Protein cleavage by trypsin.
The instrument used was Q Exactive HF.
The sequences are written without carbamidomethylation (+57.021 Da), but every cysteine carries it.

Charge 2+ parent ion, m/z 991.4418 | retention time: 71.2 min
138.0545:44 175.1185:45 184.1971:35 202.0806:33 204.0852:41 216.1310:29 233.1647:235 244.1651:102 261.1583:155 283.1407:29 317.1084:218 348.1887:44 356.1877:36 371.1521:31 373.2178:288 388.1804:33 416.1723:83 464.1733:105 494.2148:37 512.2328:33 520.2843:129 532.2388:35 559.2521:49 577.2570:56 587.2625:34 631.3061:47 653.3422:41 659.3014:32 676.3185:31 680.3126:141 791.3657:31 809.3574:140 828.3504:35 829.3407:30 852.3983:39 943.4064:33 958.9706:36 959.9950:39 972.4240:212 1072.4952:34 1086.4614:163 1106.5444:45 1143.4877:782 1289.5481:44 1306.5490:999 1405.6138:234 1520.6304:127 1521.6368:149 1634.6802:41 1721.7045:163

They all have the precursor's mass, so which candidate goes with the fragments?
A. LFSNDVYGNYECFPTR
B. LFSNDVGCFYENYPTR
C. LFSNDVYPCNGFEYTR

It's A: LFSNDVYGNYECFPTR.

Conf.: almost certain, 99%
Identified fragments:
- y1 +R, 175.12
- y3 +PT, 373.22
- y4 +F, 520.28
- y5 +C, 680.31
- y6 +E, 809.36
- y7 +Y, 972.42
- y8 +N, 1086.46
- y9 +G, 1143.49
- y10 +Y, 1306.55
- y11 +V, 1405.61
- y12 +D, 1520.63
- y13 +N, 1634.68
- y14 +S, 1721.70
- b2 +LF, 261.16
- b3 +S, 348.19
- b5 +ND, 577.26
- b6 +V, 676.32
- y3-NH3, 356.19
- b5-H2O, 559.25
- b6-NH3, 659.30
- a2, 233.16
- int SN, 202.08
- int SND, 317.11
- int SNDV, 416.17
- int FSND, 464.17
- y12 13C, 1521.64